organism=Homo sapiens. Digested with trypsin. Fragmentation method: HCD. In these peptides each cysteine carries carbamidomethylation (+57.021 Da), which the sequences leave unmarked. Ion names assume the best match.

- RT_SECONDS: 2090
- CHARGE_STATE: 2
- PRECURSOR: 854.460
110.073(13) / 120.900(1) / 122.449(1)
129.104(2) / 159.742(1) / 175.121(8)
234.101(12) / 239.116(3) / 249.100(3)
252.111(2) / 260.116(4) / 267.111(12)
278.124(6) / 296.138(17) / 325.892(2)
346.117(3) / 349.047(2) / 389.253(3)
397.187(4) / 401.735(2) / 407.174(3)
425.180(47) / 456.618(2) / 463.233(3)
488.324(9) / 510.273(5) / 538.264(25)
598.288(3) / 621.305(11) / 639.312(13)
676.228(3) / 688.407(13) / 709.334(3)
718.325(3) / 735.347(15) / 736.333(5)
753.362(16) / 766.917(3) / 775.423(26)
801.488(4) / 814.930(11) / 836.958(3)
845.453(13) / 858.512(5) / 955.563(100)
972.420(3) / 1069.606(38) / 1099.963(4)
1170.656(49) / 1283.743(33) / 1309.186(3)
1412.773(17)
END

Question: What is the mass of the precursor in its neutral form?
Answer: Mass (neutral) 1706.905 Da, computed as (m/z − 1.00728) × 2.

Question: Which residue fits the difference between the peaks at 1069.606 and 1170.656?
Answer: A residue mass of 101.048, that of threonine (T), matches the observed gap of 101.050.

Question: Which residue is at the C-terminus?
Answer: Arginine, R.

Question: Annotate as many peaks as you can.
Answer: 175.12: y1 +R; 389.25: y3 +TI; 488.32: y4 +V; 688.41: y6 +AE; 801.49: y7 +I; 858.51: y8 +G; 955.56: y9 +P; 1069.61: y10 +N; 1170.66: y11 +T; 1283.74: y12 +L; 1412.77: y13 +E; 775.42: y14(2+) +H; 296.14: b3 +GTH; 425.18: b4 +E; 538.26: b5 +L; 639.31: b6 +T; 753.36: b7 +N; 766.92: y14-17(2+); 278.12: b3-18; 407.17: b4-18; 621.31: b6-18; 735.35: b7-18; 736.33: b7-17; 397.19: a4; 510.27: a5; 845.45: precursor-18(2+); 239.12: internal TH; 249.10: internal HE-18; 267.11: internal HE; 110.07: imm(H)

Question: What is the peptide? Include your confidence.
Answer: GTHELTNPGIAEVTIR (near certain, 99%)